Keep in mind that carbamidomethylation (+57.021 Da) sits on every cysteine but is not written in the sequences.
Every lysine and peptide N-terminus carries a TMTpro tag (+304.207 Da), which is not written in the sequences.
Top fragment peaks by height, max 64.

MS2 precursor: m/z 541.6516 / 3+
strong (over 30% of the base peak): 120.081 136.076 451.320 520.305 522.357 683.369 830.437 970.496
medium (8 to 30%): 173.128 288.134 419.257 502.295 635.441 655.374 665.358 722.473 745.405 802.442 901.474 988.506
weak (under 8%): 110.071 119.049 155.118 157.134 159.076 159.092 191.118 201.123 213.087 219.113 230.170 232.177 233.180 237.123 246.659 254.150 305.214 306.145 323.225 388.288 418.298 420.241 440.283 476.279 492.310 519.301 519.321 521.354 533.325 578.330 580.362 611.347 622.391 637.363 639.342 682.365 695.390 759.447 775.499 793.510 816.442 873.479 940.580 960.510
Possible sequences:
1. NTYFASIAK [99%]
Monoisotopic mass: 1621.9325 Da | Error: +0.3 ppm | Backbone bonds with an ion: 8 of 8 | Source protein: Medium-chain specific acyl-CoA dehydrogenase, mitochondrial (Acadm, P08503) | Residues: 350-358 | Taxon: Rattus norvegicus | Observed mass: 1621.933 Da | Order not shown by the fragments: none
Matched peaks:
| m/z | ion |
|---|---|
| 120.081 | F immonium |
| 136.076 | Y immonium |
| 159.076 | internal AS |
| 173.128 | internal SI-CO |
| 191.118 | internal FA-CO |
| 201.123 | internal SI |
| 219.113 | internal FA |
| 288.134 | internal FAS-H2O |
| 305.214 | whole tag |
| 306.145 | internal FAS |
| 419.257 | b1 |
| 451.320 | y1 |
| 492.310 | a2 |
| 502.295 | b2-H2O |
| 520.305 | b2 |
| 522.357 | y2 |
| 635.441 | y3 |
| 655.374 | a3 |
| 665.358 | b3-H2O |
| 683.369 | b3 |
| 722.473 | y4 |
| 775.499 | y5-H2O |
| 793.510 | y5 |
| 802.442 | a4 |
| 830.437 | b4 |
| 873.479 | a5 |
| 901.474 | b5 |
| 940.580 | y6 |
| 960.510 | a6 |
| 970.496 | b6-H2O |
| 988.506 | b6 |

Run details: Taxonomy: Rattus norvegicus. Sample conditions: material: hippocampus; time: aged (70 weeks old at start); tmt mix: ethanol gavage and water gavage rats; fraction: 15. Cleavage enzyme: trypsin. For these measurements the instrument was Q Exactive HF.